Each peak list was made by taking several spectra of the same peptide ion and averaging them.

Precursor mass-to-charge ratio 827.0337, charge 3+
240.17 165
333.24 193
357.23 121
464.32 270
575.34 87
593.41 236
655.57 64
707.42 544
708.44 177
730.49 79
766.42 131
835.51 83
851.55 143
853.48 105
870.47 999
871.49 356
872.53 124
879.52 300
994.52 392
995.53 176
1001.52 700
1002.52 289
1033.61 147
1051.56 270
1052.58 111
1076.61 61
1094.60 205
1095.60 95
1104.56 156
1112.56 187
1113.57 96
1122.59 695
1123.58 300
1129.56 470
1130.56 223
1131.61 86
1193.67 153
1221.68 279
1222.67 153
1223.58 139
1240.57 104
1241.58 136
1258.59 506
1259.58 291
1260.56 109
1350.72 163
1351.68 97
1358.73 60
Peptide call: EYRDTTLN[Deamidated]GAVEQMYNEMASR (0.99)
Formula: C102H159N29O39S2; Theoretical neutral mass: 2478.0791 Da; Bonds covered: 13 of 20; Residues whose order the peaks leave open: E1-T6, A19-R21
Fragment matches:
| m/z | ion |
|---|---|
| 333.24 | y3 |
| 464.32 | y4 |
| 575.34 | y5-18 |
| 593.41 | y5 |
| 707.42 | y6 |
| 708.44 | y6 isotope |
| 766.42 | b6 |
| 851.55 | a7 |
| 853.48 | y7-17 |
| 870.47 | y7 |
| 871.49 | y7 isotope |
| 879.52 | b7 |
| 994.52 | b8 |
| 995.53 | b8 isotope |
| 1001.52 | y8 |
| 1002.52 | y8 isotope |
| 1033.61 | b9-18 |
| 1051.56 | b9 |
| 1052.58 | b9 isotope |
| 1104.56 | b10-18 |
| 1112.56 | y9-17 |
| 1113.57 | y9-17 isotope |
| 1122.59 | b10 |
| 1123.58 | b10 isotope |
| 1129.56 | y9 |
| 1130.56 | y9 isotope |
| 1221.68 | b11 |
| 1222.67 | b11 isotope |
| 1240.57 | y10-18 |
| 1241.58 | y10-17 |
| 1258.59 | y10 |
| 1259.58 | y10 isotope |
| 1350.72 | b12 |
| 1351.68 | b12 isotope |

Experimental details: Biological source: Zea mays. Peptide fragmentation: HCD. Fragment m/z values are accurate only to about 0.5.